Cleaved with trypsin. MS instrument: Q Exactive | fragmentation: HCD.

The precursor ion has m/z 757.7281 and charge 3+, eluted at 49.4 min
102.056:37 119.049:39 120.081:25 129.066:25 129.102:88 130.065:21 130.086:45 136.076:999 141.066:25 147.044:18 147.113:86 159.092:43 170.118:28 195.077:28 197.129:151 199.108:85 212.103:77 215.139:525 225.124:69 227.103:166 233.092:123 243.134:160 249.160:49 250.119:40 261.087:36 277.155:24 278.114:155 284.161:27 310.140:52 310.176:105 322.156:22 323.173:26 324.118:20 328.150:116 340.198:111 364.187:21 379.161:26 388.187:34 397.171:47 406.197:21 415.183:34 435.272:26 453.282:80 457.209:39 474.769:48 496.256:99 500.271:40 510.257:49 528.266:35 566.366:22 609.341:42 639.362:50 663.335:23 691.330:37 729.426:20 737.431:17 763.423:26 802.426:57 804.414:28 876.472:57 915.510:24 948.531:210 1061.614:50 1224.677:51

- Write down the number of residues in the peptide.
  18 amino acid residues.

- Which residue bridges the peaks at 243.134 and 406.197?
  The gap is 163.063, which matches tyrosine (Y), residue mass 163.063.

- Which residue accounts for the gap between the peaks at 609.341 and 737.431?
  The gap is 128.090, which matches lysine (K), residue mass 128.095.

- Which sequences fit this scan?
  * ELYNPETSLYLPNKIWYK - almost certain, 99%

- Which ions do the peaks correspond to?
  y1+ (147.11) | y2+ (310.18) | y3+ (496.26) | y4+ (609.34) | y5+ (737.43) | y7+ (948.53) | y7++ (474.77) | y8+ (1061.61) | y9+ (1224.68) | y12++ (763.42) | y14++ (876.47) | b2+ (243.13) | b3+ (406.20) | y1-H2O+ (129.10) | y1-NH3+ (130.09) | b2-H2O+ (225.12) | b3-H2O+ (388.19) | a1+ (102.06) | a2+ (215.14) | PE-CO internal (199.11) | NP internal (212.10) | PE internal (227.10) | LY-CO internal (249.16) | YN-CO internal (250.12) | LY internal (277.16) | YN internal (278.11) | PET-H2O internal (310.14) | PET internal (328.15) | PNK internal (340.20) | SLY internal (364.19) | PETS internal (415.18) | LPNK internal (453.28) | PETSL internal (528.27) | PNKIW internal (639.36) | PETSLY internal (691.33) | PNKIWY internal (802.43) | Imm-Y (136.08) | Imm-W (159.09)

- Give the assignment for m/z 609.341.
  Identity of m/z 609.341: y4+ - the last 4 residues (IWYK), charge 1+.